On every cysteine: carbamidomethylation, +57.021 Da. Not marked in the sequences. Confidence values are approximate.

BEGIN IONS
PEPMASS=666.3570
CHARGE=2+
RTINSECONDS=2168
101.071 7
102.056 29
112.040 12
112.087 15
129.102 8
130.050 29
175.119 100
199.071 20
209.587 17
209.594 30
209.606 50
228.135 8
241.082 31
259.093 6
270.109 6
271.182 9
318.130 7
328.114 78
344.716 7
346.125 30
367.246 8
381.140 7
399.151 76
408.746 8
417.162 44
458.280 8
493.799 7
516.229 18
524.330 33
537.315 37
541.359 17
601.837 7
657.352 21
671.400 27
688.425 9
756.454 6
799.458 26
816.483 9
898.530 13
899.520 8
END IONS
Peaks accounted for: y1 175.119, y4 541.359, y5 688.425, y5++ 344.716, y6 816.483, y6++ 408.746, y7++ 458.280, y8++ 493.799, y9++ 537.315, y10++ 601.837, b1 130.050, b2 259.093, b3 346.125, b4 417.162, b5 516.229, y4-NH3 524.330, y5-NH3 671.400, y6-NH3 799.458, y7-NH3 898.530, b2-H2O 241.082, b3-H2O 328.114, b4-H2O 399.151, a1 102.056, a3 318.130, precursor-H2O++ 657.352, internal VQ 228.135, internal PLR 367.246, imm Q 101.071, imm R-NH3 112.087
Sequence: [+42.0106]-SESAVQFPLRR (prob. 99%)
PTMs: acetylation on the N-terminus | Calculated mass: 1330.6993 Da | Error: +0.1 ppm | Explained intensity: 80% | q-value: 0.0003 | Order not fixed by the main ion series: P8-R10

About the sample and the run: Organism(s): Macrostomum lignano. Conditions of this sample: strain: DV1. The digestion used trypsin. The mass spectrometer used was Q Exactive, with HCD as the fragmentation method.